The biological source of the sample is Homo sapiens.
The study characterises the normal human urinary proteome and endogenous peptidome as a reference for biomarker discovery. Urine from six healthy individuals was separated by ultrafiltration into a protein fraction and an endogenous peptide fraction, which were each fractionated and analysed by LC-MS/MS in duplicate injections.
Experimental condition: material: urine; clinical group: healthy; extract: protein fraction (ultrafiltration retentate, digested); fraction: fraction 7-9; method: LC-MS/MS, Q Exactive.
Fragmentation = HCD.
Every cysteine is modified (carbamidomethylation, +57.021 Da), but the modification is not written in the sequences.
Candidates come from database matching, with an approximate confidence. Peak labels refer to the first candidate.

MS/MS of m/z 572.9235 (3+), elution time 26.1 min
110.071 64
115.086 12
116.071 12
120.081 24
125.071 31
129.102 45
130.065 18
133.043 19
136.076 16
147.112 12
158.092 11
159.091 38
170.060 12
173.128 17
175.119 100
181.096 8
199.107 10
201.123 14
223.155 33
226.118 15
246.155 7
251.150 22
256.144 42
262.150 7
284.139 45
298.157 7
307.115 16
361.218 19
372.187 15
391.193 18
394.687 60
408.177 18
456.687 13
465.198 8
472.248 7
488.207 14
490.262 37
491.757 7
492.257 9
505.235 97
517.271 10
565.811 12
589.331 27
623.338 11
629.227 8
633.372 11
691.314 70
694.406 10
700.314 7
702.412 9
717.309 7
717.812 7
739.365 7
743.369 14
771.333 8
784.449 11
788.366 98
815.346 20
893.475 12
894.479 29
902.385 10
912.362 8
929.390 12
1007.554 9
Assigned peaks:
y1 +R 175.119
y3 +TD 391.193
y4 +N 505.235
y5 +W 691.314
y6 +P 788.366
y6++ 394.687
y11++ 717.309
b2 +PW 284.139
b6 815.346
b6++ 408.177
b7 +N 929.390
b7++ 465.198
y1-NH3 158.092
y4-NH3 488.207
y6-NH3 771.333
b7-NH3 912.362
b7-NH3++ 456.687
a2 256.144
immonium C(cam) 133.043
immonium W 159.091
y11++ isotope 717.812
Top hit: PWKQCDNPWNTDR
Reliability: high, 99%
Monoisotopic mass: 1715.7474 Da | Precursor mass error: +0.7 ppm | From protein: Sodium- and chloride-dependent GABA transporter 1 (SLC6A1, P30531) | Location: 160-172 | Organism: Homo sapiens | Neutral mass: 1715.749 Da | Order not fixed by the main ion series: P1-W2, K3-D6, T11-D12